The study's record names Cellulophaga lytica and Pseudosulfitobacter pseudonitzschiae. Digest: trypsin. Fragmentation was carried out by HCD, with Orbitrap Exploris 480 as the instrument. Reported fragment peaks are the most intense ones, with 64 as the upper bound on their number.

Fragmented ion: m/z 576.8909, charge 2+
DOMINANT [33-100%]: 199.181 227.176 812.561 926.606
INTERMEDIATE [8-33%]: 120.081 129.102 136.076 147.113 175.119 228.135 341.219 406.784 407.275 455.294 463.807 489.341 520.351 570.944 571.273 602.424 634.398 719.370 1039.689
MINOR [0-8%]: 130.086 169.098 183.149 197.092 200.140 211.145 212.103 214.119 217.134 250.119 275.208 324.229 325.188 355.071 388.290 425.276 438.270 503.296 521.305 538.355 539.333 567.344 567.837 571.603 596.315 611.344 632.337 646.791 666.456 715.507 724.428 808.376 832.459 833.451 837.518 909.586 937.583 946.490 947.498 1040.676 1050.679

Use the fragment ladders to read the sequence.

Given a precursor m/z of 576.8909 and a charge of 2+, the neutral mass equals 1151.767 Da.

Take water plus a proton (19.018) as the start and read the y series from the C-terminus:
y1 147.113: +128.095 = K
y2 275.208: +128.095 = K
y3 388.290: +113.082 = L/I
y4 489.341: +101.051 = T
y5 602.424: +113.083 = L/I
y6 715.507: +113.083 = L/I
y7 812.561: +97.054 = P
y8 926.606: +114.045 = N
y9 1039.689: +113.083 = L/I
Gap between the last y ion and the whole peptide (MH+): 113.09 = L/I

The b ladder begins at 1.007 (a proton) and is read from the N-terminus:
b2 227.176: +226.169 = tentatively L/I + L/I
b3 341.219: +114.043 = N
b4 438.270: +97.051 = P

Record: peptide ILNPLITIKK, matched; mass 1151.764 Da, calculated. These steps cannot tell L from I.

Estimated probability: 99%
What each peak is:
- 147.113: y1 +K
- 275.208: y2 +K
- 388.290: y3 +I
- 489.341: y4 +T
- 602.424: y5 +I
- 715.507: y6 +L
- 812.561: y7 +P
- 406.784: y7²⁺
- 926.606: y8 +N
- 463.807: y8²⁺
- 1039.689: y9 +L
- 520.351: y9²⁺
- 227.176: b2 +IL
- 341.219: b3 +N
- 438.270: b4 +P
- 129.102: y1-H2O
- 130.086: y1-NH3
- 909.586: y8-NH3
- 455.294: y8-NH3²⁺
- 199.181: a2
- 183.149: int. PL-CO
- 200.140: int. LN-CO
- 211.145: int. PL
- 212.103: int. NP
- 228.135: int. LN
- 324.229: int. PLI
- 325.188: int. LNP
- 425.276: int. PLIT
- 666.456: int. PLITIK